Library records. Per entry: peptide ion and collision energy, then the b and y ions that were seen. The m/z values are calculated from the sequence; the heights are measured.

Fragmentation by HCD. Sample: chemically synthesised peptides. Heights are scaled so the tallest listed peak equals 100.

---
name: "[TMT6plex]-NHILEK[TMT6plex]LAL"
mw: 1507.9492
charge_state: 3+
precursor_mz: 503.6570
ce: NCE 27
masses: [132.10, 203.14, 241.14, 297.68, 316.22, 354.22, 418.75, 458.31, 481.27, 594.36, 597.37, 673.48, 689.43, 802.52, 915.61]
heights: [20, 38, 24, 89, 7, 38, 29, 7, 100, 11, 29, 13, 9, 38, 38]
assignment: ["y1+", "y2+", "b2++", "b3++", "y3+", "b4++", "b5++", "y6++", "b2+", "b3+", "b6++", "y4+", "b8++", "y5+", "y6+"]

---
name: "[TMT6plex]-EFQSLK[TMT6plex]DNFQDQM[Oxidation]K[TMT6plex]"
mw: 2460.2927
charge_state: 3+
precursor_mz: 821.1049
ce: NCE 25
masses: [359.21, 376.28, 521.27, 523.31, 596.36, 634.34, 651.37, 653.87, 710.90, 721.37, 766.40, 784.43, 814.43, 834.46, 848.46, 870.97, 894.46, 905.97, 914.49, 970.00, 978.52, 1041.52, 1043.52, 1052.05, 1155.57, 1270.59]
heights: [15, 10, 1, 4, 11, 10, 44, 93, 12, 5, 11, 20, 5, 5, 18, 3, 6, 100, 8, 9, 6, 4, 6, 17, 28, 4]
assignment: ["b1+", "y1+", "y6++", "y2+", "b6++", "b3+", "y3+", "b7++", "b8++", "b4+", "y4+", "b9++", "y9++", "b5+", "b10++", "y10++", "y5+", "b11++", "y11++", "b12++", "y12++", "y6+", "b13++", "y13++", "y7+", "y8+"]

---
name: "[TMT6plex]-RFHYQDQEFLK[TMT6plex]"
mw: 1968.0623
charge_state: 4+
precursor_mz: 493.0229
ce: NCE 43
masses: [193.64, 335.70, 359.52, 376.28, 386.27, 417.23, 481.26, 489.36, 533.34, 538.78, 602.81, 636.43, 667.33, 670.40, 765.47, 833.46, 1076.55]
heights: [1, 20, 3, 97, 6, 12, 21, 52, 3, 100, 21, 11, 9, 4, 1, 2, 2]
assignment: ["b1++", "b3++", "b6+++", "y1+", "b1+", "b4++", "b5++", "y2+", "b2+", "b6++", "b7++", "y3+", "b8++", "b3+", "y4+", "b4+", "b6+"]

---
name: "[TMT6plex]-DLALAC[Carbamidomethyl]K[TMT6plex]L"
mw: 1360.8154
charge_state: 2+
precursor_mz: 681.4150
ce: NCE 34
masses: [132.10, 345.20, 458.28, 489.36, 529.32, 615.87, 642.40, 649.39, 713.44, 720.43, 833.51, 873.47, 904.55, 1017.63]
heights: [2, 100, 47, 27, 83, 43, 59, 39, 35, 53, 30, 10, 28, 24]
assignment: ["y1+", "b1+", "b2+", "y2+", "b3+", "b7++", "b4+", "y3+", "b5+", "y4+", "y5+", "b6+", "y6+", "y7+"]

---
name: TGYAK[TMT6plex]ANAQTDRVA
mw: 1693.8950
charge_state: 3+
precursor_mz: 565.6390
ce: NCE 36
masses: [159.08, 322.14, 345.22, 375.72, 460.25, 561.30, 651.87, 687.39, 689.36, 750.43, 760.39, 768.92, 797.43, 874.44, 945.47]
heights: [25, 32, 36, 9, 22, 72, 60, 72, 79, 9, 100, 18, 24, 50, 52]
assignment: ["b2+", "b3+", "y3+", "b5++", "y4+", "y5+", "y10++", "y11++", "y6+", "b5+", "y7+", "y12++", "y13++", "y8+", "y9+"]

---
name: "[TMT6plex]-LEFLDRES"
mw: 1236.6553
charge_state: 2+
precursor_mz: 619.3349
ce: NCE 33
masses: [106.05, 235.09, 343.25, 391.19, 472.30, 502.29, 506.22, 566.81, 732.45, 766.37, 847.48, 895.42]
heights: [4, 5, 36, 100, 50, 56, 6, 51, 31, 27, 72, 25]
assignment: ["y1+", "y2+", "b1+", "y3+", "b2+", "b6++", "y4+", "b7++", "b4+", "y6+", "b5+", "y7+"]

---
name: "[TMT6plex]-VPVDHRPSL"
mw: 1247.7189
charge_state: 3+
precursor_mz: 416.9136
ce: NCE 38
masses: [110.07, 132.10, 219.13, 305.18, 316.19, 329.24, 426.29, 472.29, 525.36, 609.35, 640.39, 724.37]
heights: [11, 2, 2, 3, 3, 100, 2, 6, 3, 14, 5, 3]
assignment: ["immonium H", "y1+", "y2+", "y5++", "y3+", "b1+", "b2+", "y4+", "b3+", "y5+", "b4+", "y6+"]